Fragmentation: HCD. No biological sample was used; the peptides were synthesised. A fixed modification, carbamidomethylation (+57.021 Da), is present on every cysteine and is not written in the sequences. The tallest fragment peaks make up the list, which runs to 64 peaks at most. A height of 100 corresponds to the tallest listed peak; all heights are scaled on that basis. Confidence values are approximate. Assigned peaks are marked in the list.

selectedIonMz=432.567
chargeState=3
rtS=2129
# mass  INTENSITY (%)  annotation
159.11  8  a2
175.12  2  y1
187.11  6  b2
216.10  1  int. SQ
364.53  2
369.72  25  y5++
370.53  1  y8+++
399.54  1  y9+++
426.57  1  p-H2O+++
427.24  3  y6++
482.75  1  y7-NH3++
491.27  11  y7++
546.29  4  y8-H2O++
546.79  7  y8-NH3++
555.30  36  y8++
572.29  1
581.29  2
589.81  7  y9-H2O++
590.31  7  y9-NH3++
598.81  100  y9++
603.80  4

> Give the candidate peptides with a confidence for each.
VSQQDFRLFR
Assignment confidence: 99%